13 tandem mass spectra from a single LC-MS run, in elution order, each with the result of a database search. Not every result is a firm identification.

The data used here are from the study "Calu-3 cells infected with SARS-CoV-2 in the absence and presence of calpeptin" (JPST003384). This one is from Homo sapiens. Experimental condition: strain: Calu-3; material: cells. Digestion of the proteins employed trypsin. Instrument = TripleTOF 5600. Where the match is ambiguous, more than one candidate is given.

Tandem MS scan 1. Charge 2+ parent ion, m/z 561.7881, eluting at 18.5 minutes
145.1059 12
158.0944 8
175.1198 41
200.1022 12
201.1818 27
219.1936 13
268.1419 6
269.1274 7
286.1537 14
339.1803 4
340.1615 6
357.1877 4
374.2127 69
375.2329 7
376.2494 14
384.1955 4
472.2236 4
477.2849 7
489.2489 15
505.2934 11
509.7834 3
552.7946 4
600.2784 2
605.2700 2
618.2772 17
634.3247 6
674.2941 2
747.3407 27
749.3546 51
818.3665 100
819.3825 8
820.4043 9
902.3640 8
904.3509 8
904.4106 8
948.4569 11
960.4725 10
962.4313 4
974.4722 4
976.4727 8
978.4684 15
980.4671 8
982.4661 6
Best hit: [iTRAQ8plex]-AEEDAQR (confidence 99%)
Identified fragments:
175.1198,y1+ +R
374.2127,y3+ +AQ
489.2489,y4+ +D
618.2772,y5+ +E
747.3407,y6+ +E
376.2494,b1+ +[iTRAQ8plex]-A
505.2934,b2+ +E
634.3247,b3+ +E
749.3546,b4+ +D
820.4043,b5+ +A
948.4569,b6+ +Q
158.0944,y1-NH3+
286.1537,y2-NH3+
357.1877,y3-NH3+
472.2236,y4-NH3+
600.2784,y5-H2O+
200.1022,int AQ

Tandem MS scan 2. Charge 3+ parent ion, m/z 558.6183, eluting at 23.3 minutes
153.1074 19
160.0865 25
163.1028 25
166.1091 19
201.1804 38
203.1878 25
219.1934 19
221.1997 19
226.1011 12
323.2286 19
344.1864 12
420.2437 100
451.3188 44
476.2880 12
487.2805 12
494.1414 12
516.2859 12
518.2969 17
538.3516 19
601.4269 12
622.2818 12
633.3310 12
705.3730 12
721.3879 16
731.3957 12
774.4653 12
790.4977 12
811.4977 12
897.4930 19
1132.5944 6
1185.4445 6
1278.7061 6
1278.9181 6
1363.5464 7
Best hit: [iTRAQ8plex]-DPTSSNDDSK[iTRAQ8plex] (confidence 90%)
Identified fragments:
451.3188,y1+ +K[iTRAQ8plex]
538.3516,y2+ +S
420.2437,b1+ +[iTRAQ8plex]-D
705.3730,b4+ +PTS

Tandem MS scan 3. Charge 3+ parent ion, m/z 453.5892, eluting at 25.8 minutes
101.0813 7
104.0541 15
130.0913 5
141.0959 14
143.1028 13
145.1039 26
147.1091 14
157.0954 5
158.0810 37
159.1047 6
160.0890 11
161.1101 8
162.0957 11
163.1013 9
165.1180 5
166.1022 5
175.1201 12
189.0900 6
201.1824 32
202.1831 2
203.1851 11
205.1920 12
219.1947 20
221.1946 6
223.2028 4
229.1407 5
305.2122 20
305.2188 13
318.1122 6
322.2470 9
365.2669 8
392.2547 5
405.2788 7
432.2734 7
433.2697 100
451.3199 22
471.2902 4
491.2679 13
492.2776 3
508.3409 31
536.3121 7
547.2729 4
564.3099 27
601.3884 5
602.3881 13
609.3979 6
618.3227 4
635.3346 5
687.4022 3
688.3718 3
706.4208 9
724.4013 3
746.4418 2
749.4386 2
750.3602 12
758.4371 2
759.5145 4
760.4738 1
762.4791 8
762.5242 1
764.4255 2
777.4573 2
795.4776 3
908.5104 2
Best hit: [iTRAQ8plex]-QMADTGK[iTRAQ8plex] (confidence 99%)
Identified fragments:
451.3199,y1+ +K[iTRAQ8plex]
508.3409,y2+ +G
609.3979,y3+ +T
724.4013,y4+ +D
433.2697,b1+ +[iTRAQ8plex]-Q
564.3099,b2+ +M
618.3227,b3-NH3+
405.2788,a1+
536.3121,a2+
318.1122,int MAD
104.0541,imm(M)
305.2122,tag ion

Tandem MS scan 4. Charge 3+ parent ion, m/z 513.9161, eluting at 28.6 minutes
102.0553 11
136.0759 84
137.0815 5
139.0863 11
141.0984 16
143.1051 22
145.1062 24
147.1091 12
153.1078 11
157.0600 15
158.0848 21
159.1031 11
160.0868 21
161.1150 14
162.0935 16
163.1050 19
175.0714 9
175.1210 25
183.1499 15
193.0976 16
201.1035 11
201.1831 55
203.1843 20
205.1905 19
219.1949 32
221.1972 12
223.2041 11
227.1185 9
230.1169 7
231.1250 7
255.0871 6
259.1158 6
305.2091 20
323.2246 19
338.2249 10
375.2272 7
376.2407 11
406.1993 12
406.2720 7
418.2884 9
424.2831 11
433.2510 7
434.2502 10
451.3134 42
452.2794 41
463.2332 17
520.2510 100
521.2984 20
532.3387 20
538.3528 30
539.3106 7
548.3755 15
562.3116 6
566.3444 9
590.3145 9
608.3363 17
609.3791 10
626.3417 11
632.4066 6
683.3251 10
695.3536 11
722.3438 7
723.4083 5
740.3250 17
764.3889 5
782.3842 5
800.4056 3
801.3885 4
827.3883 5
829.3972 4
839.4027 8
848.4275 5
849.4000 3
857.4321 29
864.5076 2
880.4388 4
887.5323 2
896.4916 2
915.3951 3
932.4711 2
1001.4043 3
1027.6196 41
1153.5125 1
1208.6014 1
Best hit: [iTRAQ8plex]-FSSSSGYGGGSSR (confidence 99%)
Identified fragments:
175.1210,y1+ +R
406.1993,y4+ +GSS
463.2332,y5+ +G
520.2510,y6+ +G
740.3250,y8+ +GY
452.2794,b1+ +[iTRAQ8plex]-F
539.3106,b2+ +S
626.3417,b3+ +S
800.4056,b5+ +SS
857.4321,b6+ +G
521.2984,b2-H2O+
608.3363,b3-H2O+
695.3536,b4-H2O+
782.3842,b5-H2O+
424.2831,a1+
136.0759,imm(Y)
305.2091,tag ion

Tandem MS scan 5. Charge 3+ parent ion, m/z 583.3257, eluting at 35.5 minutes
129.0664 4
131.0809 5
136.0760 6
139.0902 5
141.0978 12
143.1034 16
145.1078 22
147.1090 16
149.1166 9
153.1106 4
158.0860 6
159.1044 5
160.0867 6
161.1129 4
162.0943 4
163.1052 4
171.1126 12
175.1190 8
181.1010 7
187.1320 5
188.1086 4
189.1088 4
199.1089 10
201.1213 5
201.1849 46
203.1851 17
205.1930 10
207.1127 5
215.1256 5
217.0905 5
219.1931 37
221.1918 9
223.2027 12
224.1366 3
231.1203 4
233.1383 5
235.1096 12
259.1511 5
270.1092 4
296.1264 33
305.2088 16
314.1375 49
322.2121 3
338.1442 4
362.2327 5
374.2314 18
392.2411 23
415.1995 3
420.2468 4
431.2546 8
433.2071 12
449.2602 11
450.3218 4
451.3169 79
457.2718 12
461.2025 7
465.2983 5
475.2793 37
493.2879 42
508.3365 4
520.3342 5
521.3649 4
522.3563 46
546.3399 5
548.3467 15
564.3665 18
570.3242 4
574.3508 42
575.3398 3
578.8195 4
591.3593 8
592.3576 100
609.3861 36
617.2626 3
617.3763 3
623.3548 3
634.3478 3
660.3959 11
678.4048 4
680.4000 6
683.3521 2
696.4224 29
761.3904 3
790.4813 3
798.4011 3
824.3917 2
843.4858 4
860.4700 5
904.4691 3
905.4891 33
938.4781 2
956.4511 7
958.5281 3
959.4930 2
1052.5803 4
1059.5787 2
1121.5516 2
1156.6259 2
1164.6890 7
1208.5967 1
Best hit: [iTRAQ8plex]-STVPTDFSSAK[iTRAQ8plex] (confidence 99%)
Identified fragments:
451.3169,y1+ +K[iTRAQ8plex]
522.3563,y2+ +A
609.3861,y3+ +S
696.4224,y4+ +S
843.4858,y5+ +F
958.5281,y6+ +D
1059.5787,y7+ +T
1156.6259,y8+ +P
578.8195,y8++
392.2411,b1+ +[iTRAQ8plex]-S
493.2879,b2+ +T
592.3576,b3+ +V
905.4891,b6+ +PTD
678.4048,y4-H2O+
475.2793,b2-H2O+
574.3508,b3-H2O+
1208.5967,b9-H2O+
465.2983,a2+
564.3665,a3+
171.1126,int PT-CO
199.1089,int PT
207.1127,int FS-CO
235.1096,int FS
296.1264,int PTD-H2O
314.1375,int PTD
461.2025,int PTDF

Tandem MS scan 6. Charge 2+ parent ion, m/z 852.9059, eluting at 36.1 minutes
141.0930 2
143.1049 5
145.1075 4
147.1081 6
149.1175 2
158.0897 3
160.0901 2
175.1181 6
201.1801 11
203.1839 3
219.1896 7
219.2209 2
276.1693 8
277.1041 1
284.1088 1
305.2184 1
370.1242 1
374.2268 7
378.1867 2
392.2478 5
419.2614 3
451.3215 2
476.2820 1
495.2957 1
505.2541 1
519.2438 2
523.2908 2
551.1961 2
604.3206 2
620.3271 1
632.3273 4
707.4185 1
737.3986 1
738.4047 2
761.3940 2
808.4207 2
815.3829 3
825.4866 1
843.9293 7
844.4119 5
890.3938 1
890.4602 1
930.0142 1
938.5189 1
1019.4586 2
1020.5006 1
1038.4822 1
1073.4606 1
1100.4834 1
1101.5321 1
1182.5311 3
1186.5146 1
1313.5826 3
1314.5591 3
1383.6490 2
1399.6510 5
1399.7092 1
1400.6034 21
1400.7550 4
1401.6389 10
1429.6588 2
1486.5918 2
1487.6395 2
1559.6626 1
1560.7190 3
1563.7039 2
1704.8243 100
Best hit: [iTRAQ8plex]-SMYEEEINETR (confidence 99%)
Identified fragments:
175.1181,y1+ +R
276.1693,y2+ +T
519.2438,y4+ +NE
632.3273,y5+ +I
761.3940,y6+ +E
1019.4586,y8+ +EE
1182.5311,y9+ +Y
1313.5826,y10+ +M
392.2478,b1+ +[iTRAQ8plex]-S
523.2908,b2+ +M
815.3829,b4+ +YE
1073.4606,b6+ +EE
1429.6588,b9+ +INE
158.0897,y1-NH3+
495.2957,a2+

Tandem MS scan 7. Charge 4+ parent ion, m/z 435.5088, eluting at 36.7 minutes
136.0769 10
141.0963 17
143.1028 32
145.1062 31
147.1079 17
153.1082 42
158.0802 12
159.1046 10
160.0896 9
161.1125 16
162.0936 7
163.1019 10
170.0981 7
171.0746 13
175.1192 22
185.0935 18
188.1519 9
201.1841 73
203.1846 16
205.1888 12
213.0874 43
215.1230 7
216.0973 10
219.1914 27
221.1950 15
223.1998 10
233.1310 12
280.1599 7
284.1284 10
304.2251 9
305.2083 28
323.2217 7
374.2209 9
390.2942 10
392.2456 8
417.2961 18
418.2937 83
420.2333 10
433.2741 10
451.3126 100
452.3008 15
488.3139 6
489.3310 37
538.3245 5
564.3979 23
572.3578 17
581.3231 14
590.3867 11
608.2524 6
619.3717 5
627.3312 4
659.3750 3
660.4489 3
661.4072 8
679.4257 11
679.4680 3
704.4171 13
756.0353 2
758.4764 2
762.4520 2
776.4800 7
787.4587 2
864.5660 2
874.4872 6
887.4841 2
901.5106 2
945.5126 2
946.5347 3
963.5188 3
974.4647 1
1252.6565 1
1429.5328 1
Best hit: [iTRAQ8plex]-LATNTSAPDLK[iTRAQ8plex] (confidence 99%)
Identified fragments:
451.3126,y1+ +K[iTRAQ8plex]
564.3979,y2+ +L
679.4257,y3+ +D
776.4800,y4+ +P
418.2937,b1+ +[iTRAQ8plex]-L
489.3310,b2+ +A
590.3867,b3+ +T
704.4171,b4+ +N
963.5188,b7+ +TSA
661.4072,y3-H2O+
758.4764,y4-H2O+
572.3578,b3-H2O+
787.4587,b5-H2O+
874.4872,b6-H2O+
945.5126,b7-H2O+
390.2942,a1+
305.2083,tag ion

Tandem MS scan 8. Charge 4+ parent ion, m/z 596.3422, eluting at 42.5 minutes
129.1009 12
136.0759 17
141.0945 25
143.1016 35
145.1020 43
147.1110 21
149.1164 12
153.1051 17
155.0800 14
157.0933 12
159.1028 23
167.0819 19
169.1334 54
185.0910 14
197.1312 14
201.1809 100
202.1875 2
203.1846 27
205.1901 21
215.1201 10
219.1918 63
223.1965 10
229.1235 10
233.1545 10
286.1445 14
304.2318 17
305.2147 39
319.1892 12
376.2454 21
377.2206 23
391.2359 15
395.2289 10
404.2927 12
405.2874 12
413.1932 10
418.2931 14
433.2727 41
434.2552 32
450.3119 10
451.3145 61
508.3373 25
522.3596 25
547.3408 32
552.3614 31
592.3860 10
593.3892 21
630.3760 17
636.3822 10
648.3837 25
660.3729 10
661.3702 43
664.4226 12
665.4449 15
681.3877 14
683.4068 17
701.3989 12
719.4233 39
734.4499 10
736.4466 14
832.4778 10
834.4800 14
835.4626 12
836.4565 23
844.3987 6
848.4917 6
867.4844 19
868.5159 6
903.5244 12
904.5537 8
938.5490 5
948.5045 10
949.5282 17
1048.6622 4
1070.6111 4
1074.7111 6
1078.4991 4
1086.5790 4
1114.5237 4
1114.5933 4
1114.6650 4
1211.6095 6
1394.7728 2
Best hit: [iTRAQ8plex]-QLDPGGGQGPPPVTLAAAK[iTRAQ8plex] (confidence 90%)
Identified fragments:
451.3145,y1+ +K[iTRAQ8plex]
522.3596,y2+ +A
593.3892,y3+ +A
664.4226,y4+ +A
433.2727,b1+ +[iTRAQ8plex]-Q
661.3702,b3+ +LD
1114.5933,b9+
1211.6095,b10+ +P
1086.5790,a9+

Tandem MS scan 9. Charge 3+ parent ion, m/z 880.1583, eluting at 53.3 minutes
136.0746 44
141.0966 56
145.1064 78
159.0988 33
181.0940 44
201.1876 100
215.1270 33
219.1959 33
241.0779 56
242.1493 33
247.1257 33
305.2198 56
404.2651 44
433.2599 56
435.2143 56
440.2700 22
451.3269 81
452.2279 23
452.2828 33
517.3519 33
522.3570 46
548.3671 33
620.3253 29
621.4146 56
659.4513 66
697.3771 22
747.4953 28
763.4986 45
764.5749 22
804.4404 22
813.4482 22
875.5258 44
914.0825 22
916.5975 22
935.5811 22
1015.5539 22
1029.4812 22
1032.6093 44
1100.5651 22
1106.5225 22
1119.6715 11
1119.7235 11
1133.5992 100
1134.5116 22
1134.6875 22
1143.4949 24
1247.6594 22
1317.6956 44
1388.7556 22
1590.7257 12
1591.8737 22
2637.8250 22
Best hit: [iTRAQ8plex]-GAILSEEELAAMSPTAAAVAK[iTRAQ8plex] (confidence 99%)
Identified fragments:
451.3269,y1+ +K[iTRAQ8plex]
522.3570,y2+ +A
621.4146,y3+ +V
763.4986,y5+ +AA
935.5811,y7+ +TA
1119.6715,y9+ +SP
659.4513,b4+
875.5258,b6+ +SE
1133.5992,b8+ +EE
1388.7556,b11+ +LAA
242.1493,int AAV

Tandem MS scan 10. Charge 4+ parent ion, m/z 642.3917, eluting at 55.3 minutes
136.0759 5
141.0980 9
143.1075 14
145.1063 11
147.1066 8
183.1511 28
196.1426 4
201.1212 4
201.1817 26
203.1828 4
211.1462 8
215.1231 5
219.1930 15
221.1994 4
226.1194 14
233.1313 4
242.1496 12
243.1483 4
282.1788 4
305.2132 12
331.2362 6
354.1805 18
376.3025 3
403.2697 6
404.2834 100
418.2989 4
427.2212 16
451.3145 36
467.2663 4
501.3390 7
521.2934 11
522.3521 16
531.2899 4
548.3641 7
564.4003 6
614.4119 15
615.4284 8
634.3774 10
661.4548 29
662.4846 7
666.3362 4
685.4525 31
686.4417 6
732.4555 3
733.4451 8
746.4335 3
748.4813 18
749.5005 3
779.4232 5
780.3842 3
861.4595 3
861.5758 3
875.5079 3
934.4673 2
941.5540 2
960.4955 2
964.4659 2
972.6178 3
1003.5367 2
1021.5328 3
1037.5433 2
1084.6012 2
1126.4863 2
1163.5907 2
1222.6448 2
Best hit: [iTRAQ8plex]-VPLAPITDPQQLQLSPLK[iTRAQ8plex] (confidence 99%)
Identified fragments:
451.3145,y1+ +K[iTRAQ8plex]
564.4003,y2+ +L
661.4548,y3+ +P
331.2362,y3++
748.4813,y4+ +S
861.5758,y5+ +L
941.5540,y14++
404.2834,b1+ +[iTRAQ8plex]-V
501.3390,b2+ +P
614.4119,b3+ +L
685.4525,b4+ +A
972.6178,y6-NH3+
183.1511,int PL-CO
201.1212,int LS
211.1462,int PL
226.1194,int PQ
242.1496,int QL
282.1788,int PLA
427.2212,int PITD
305.2132,tag ion

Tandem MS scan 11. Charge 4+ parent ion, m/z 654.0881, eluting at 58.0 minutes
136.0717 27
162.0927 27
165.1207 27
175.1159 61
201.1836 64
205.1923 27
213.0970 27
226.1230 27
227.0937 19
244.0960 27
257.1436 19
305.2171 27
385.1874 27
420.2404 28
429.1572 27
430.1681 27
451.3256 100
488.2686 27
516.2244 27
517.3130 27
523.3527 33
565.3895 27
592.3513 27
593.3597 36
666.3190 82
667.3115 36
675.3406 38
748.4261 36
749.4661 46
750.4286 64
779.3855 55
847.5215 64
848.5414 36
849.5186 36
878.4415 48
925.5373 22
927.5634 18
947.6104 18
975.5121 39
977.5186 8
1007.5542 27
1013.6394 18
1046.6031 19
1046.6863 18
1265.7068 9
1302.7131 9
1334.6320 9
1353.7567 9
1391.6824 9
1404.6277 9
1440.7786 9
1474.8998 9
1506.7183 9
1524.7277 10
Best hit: [iTRAQ8plex]-DMDLVEVNEAFAPQYLAVER (confidence 90%)
Identified fragments:
175.1159,y1+ +R
750.4286,y6+
975.5121,y8+ +PQ
488.2686,y8++
420.2404,b1+ +[iTRAQ8plex]-D
666.3190,b3+ +MD
779.3855,b4+ +L

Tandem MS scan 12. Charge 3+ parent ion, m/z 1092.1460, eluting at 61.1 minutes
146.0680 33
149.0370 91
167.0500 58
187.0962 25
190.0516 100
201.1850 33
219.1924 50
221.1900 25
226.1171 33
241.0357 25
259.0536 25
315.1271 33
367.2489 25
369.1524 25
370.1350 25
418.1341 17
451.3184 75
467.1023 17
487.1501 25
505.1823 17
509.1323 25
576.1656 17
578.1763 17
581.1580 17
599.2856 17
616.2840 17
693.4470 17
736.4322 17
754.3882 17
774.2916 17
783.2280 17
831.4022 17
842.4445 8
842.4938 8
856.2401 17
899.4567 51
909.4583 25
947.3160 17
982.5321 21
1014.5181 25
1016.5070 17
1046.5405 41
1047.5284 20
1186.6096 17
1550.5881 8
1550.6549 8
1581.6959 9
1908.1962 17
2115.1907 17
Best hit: [Acetyl]-MEDSMDM[Oxidation]DM[Oxidation]SPLRPQNYLFGC[Methylthio]ELK[iTRAQ8plex] (confidence 35%); [Acetyl]-MEDSM[Oxidation]DM[Oxidation]DMSPLRPQNYLFGC[Methylthio]ELK[iTRAQ8plex] (confidence 25%); [Acetyl]-MEDSM[Oxidation]DMDM[Oxidation]SPLRPQNYLFGC[Methylthio]ELK[iTRAQ8plex] (confidence 20%); [Acetyl]-M[Oxidation]EDSM[Oxidation]DMDMSPLRPQNYLFGC[Methylthio]ELK[iTRAQ8plex] (confidence 5%)
Too few site-determining ions to place the modification firmly.
Identified fragments (first sequence):
451.3184,y1+ +K[iTRAQ8plex]
693.4470,y3+ +EL
842.4445,y4+ +C[Methylthio]
899.4567,y5+ +G
1046.5405,y6+ +F
909.4583,y12++
418.1341,b3+ +[Acetyl]-MED
487.1501,b4-H2O+
367.2489,int PLR

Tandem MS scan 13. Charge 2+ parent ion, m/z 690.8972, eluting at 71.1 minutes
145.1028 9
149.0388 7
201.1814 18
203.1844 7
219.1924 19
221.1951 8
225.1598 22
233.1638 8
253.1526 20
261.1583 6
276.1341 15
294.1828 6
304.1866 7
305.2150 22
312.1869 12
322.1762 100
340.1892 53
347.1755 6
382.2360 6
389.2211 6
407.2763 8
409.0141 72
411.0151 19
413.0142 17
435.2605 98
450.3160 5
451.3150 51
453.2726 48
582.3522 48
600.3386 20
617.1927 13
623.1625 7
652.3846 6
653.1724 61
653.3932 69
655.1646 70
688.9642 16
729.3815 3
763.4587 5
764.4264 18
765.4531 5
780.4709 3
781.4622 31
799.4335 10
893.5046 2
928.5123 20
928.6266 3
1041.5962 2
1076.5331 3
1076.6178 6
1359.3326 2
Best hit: [iTRAQ8plex]-HVGSNMK[iTRAQ8plex] (confidence 80%)
Identified fragments:
451.3150,y1+ +K[iTRAQ8plex]
582.3522,y2+ +M
799.4335,b5+
305.2150,tag ion